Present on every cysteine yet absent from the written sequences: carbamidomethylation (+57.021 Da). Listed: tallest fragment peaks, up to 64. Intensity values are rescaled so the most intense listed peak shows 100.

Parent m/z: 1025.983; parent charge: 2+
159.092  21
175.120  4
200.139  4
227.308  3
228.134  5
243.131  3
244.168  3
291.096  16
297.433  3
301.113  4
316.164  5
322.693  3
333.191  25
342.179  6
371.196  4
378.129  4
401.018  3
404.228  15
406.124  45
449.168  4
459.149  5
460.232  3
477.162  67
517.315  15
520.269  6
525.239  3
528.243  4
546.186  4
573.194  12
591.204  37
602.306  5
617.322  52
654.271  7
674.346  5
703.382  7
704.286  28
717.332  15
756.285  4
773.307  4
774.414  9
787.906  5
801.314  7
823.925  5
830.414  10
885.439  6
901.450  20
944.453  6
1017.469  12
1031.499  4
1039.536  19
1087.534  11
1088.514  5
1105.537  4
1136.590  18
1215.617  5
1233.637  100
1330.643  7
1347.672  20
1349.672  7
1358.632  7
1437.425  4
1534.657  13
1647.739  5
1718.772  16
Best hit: (fo)-FDDANLNPPHQAADIAWK [0.90]
Backbone bonds with an ion: 13 of 17
Protein match: Flavocytochrome C sulfide dehydrogenase (dhsU, O66598)
Protein positions: 283-300
Neutral mass: 2049.951 Da
Order not shown by the fragments: F1-D2, H10-Q11, A13-D14, W17-K18
Peak labels: 159.092 immonium W | 200.139 NL-CO internal | 228.134 NL internal | 291.096 b2 | 301.113 DAN internal | 316.164 y2-NH3 | 333.191 y2 | 342.179 NLN internal | 378.129 a3 | 404.228 y3 | 406.124 b3 | 449.168 a4 | 459.149 b4-H2O | 460.232 PPHQ internal | 477.162 b4 | 517.315 y4 | 520.269 y9 2+ | 573.194 b5-H2O | 591.204 b5 | 602.306 PPHQAA internal | 617.322 y11 2+ | 674.346 y12 2+ | 703.382 y6 | 704.286 b6 | 774.414 y7 | 787.906 y14 2+ | 885.439 y8-NH3 | 1017.469 prec-NH3 2+ | 1039.536 y9 | 1136.590 y10 | 1215.617 y11-H2O | 1233.637 y11 | 1330.643 y12-NH3 | 1347.672 y12 | 1534.657 b14 | 1647.739 b15 | 1718.772 b16

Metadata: The biological source of the sample is Aquifex aeolicus. The sample: strain: VF5; material: cells; medium: SME mineral medium with thiosulfate under H2/CO2; time: late exponential phase; extract: total protein extract (5% SDS), S-Trap digestion. Protease: trypsin. Fragmentation by HCD; spectra measured on Q Exactive.